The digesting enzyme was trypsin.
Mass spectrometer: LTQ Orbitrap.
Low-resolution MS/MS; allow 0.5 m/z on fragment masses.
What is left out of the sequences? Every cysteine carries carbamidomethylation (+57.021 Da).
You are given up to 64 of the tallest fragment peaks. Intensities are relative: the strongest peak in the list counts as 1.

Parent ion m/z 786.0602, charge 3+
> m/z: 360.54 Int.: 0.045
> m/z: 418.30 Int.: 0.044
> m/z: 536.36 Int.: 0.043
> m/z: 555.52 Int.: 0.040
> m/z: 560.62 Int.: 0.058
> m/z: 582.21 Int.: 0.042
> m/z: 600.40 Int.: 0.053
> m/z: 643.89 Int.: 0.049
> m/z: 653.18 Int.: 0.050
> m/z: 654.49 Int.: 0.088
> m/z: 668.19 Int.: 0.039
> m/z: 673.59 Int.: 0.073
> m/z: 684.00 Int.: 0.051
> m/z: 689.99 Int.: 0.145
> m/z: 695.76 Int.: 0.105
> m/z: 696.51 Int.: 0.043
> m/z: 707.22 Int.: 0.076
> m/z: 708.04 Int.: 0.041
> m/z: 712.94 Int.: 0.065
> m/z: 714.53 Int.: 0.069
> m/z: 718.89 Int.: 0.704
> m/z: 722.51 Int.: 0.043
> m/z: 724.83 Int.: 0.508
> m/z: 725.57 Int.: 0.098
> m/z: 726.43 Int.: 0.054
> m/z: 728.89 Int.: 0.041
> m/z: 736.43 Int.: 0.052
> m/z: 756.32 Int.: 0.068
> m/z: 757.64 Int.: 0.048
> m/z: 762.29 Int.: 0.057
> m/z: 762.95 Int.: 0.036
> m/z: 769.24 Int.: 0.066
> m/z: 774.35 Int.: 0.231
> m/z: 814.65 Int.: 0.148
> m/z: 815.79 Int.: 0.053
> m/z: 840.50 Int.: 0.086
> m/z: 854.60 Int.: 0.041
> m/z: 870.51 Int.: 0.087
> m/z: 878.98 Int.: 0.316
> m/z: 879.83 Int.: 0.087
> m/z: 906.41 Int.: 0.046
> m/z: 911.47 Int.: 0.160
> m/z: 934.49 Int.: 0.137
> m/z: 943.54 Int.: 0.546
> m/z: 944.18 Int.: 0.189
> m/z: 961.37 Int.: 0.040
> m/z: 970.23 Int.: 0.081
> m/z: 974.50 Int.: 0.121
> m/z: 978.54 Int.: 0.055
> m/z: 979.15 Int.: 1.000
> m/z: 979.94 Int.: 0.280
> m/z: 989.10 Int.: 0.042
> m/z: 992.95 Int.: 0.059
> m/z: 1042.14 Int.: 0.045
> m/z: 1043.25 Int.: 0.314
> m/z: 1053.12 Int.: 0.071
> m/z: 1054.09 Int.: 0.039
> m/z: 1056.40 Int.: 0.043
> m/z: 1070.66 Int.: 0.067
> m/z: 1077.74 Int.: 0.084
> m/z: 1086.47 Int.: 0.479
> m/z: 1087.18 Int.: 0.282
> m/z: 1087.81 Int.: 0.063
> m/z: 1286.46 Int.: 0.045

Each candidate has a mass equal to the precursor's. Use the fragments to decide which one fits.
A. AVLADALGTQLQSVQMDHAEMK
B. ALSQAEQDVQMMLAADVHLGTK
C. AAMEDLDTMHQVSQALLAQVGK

Choose B, ALSQAEQDVQMMLAADVHLGTK.

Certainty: 0.99
Peak annotations: 418.30 = y4, 555.52 = y5, 600.40 = b6, 643.89 = y12^2, 654.49 = y6, 695.76 = y19^3, 724.83 = y20^3, 757.64 = y14^2, 840.50 = y8, 878.98 = y16^2, 911.47 = y9, 934.49 = y17-18^2, 943.54 = y17^2, 970.23 = b18^2 or y18-18^2, 979.15 = y18^2, 1043.25 = y19^2, 1070.66 = b10, 1077.74 = y20-18^2, 1086.47 = y20^2